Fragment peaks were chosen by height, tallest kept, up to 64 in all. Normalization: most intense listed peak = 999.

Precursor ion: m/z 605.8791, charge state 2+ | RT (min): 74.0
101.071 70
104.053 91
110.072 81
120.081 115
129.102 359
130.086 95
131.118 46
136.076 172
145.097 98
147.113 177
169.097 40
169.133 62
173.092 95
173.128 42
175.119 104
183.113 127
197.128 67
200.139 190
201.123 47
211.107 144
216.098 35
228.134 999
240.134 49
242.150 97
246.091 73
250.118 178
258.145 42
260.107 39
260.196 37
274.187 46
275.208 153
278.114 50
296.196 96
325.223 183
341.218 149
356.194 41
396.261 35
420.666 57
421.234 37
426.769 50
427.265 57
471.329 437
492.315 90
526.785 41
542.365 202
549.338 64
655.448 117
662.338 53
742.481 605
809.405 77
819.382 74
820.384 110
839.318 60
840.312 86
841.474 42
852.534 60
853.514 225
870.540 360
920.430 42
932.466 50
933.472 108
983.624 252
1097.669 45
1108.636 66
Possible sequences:
#1 LNIQSLAPVKK, 0.99
Mods: none | Formula: C55H99N15O15 | Theoretical neutral mass: 1209.7445 Da | Precursor mass error: -0.7 ppm | Intensity explained: 71% | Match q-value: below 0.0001 | Observed mass: 1209.744 Da | Order not shown by the fragments: P8-V9
Peak annotations:
imm Q	101.071
y(1)-H2O	129.102
y(1)-NH3	130.086
y(1)	147.113
int. AP	169.097
int. PV-CO	169.133
int. SL-CO	173.128
int. SL-H2O	183.113
int. PV	197.128
a(2)	200.139
int. SL	201.123
b(2)-NH3	211.107
int. QS	216.098
b(2)	228.134
int. IQ	242.150
y(2)	275.208
int. PVK	325.223
b(3)	341.218
int. NIQ	356.194
int. APVK	396.261
y(8)-H2O++	426.769
y(8)-NH3++	427.265
y(4)	471.329
y(9)++	492.315
y(5)	542.365
y(10)++	549.338
y(6)	655.448
y(7)	742.481
y(8)-H2O	852.534
y(8)-NH3	853.514
y(8)	870.540
y(9)	983.624
y(10)	1097.669

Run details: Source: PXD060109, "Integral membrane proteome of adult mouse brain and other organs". The sample comes from Mus musculus. Sample details: genotype: wild type; material: skeletal muscle; extract: integral membrane fraction (carbonate-extracted); time: adult. Digested with trypsin.